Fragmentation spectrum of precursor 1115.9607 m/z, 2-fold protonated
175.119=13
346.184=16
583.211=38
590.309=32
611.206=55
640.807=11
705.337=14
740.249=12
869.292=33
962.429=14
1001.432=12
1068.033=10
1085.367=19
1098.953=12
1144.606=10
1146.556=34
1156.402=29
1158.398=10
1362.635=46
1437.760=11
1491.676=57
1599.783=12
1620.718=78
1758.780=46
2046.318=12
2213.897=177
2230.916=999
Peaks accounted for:
y1	175.119
y3	346.184
a5	583.211
y5	590.309
b5	611.206
y6	705.337
b6	740.249
b7	869.292
y8	962.429
b9	1085.367
y10	1146.556
b10	1156.402
y12	1362.635
y13	1491.676
y14	1620.718
precursor	2230.916
Ranking:
#1 DDENHEESEALQEDMLGNR: secure
PTMs: none
Mass error: -0.5 ppm
Protein match: Cell division cycle and apoptosis regulator protein 1 (Ccar1, Q8CH18)
Location: 981-999
Organism: Mus musculus
Order taken from the database: D1-H5, S8-E9, Q12-E13, M15-L16, G17-N18

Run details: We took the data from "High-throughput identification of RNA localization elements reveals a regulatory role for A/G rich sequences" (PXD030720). The sample comes from Mus musculus. The study identifies RNA sequence elements in mouse 3′ UTRs that direct transcripts to neurites, using a massively parallel reporter assay in neuronal cell lines. Proteins binding the identified localization elements were found by pull-down with desthiobiotinylated RNA probes from lysates of differentiated CAD or N2a cells, followed by LC-MS/MS. Sample conditions: material: RNA pull-down eluate from differentiated neuronal cell lysate; extract: desthiobiotinylated RNA affinity purification. The peptides come from proteins digested with trypsin. These spectra were measured on Q Exactive HF. Multiply charged fragments may be listed at their singly charged m/z, since the data were charge-deconvoluted.